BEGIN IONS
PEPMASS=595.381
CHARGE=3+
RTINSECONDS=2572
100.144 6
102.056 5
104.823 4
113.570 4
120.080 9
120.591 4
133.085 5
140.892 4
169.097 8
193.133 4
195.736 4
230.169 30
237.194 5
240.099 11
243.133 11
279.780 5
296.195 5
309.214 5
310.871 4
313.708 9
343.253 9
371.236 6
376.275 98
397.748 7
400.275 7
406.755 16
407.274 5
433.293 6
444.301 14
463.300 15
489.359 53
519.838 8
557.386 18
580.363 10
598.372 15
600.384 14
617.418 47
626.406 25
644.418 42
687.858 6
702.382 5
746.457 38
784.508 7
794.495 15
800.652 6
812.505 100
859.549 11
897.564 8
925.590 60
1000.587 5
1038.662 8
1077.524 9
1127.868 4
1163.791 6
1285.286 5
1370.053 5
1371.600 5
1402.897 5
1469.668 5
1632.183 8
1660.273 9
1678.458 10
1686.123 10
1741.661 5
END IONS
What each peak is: y1 +K[TMT6plex] 376.275, y2 +L 489.359, y3 +Q 617.418, y3²⁺ 309.214, y4 +E 746.457, y5 +L 859.549, b1 +[TMT6plex]-L 343.253, b2 +T 444.301, b3 +I 557.386, b4 +S 644.418, b6 +PA 812.505, b7 +L 925.590, b4-H2O 626.406, b6-H2O 794.495, a6 784.508, internal PA 169.097, internal LE 243.133, Imm-E 102.056, intact tag 230.169
Candidate: [TMT6plex]-LTISPALLEQLK[TMT6plex], probability 90%
Modifications: a TMT 6/10/11-plex tag on the N-terminus and a TMT 6/10/11-plex tag on K12
Bond coverage: 10 of 11
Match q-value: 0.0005
Stretches of unproven order: P5-A6

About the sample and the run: Enzyme used for proteolysis: trypsin. Acquired with HCD fragmentation.